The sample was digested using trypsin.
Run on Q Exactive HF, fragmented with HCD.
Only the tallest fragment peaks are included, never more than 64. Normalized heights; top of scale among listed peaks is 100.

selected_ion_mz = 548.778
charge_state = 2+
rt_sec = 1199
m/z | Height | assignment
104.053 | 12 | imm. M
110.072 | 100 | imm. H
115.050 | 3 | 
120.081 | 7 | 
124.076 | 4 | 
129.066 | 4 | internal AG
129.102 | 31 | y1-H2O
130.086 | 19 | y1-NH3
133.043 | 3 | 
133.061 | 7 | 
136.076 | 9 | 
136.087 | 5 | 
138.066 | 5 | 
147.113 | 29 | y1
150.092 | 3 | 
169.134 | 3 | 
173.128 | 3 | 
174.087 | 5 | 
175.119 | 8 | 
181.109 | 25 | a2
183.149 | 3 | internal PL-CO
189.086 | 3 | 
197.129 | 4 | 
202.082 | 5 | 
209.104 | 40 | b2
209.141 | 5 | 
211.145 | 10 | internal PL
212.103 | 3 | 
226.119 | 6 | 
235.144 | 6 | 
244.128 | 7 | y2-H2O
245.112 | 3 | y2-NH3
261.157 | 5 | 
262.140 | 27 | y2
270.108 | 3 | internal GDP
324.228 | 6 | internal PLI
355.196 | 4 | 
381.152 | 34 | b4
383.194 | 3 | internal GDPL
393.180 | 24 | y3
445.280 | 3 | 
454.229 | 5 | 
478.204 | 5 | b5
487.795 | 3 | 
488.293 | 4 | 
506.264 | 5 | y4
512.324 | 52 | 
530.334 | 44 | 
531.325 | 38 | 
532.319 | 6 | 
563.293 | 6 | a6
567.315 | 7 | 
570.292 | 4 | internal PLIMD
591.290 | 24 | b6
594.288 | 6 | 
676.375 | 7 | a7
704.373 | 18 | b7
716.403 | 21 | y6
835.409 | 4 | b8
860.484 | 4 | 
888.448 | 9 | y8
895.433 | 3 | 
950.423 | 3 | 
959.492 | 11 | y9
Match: HAGDPLIMDK 0.99
Calculated mass: 1095.5383 Da | Matched intensity: 63% | Bonds covered: 8 of 9 | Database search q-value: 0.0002 | Cleavage: one end was not made by the enzyme | Stretches of unproven order: G3-D4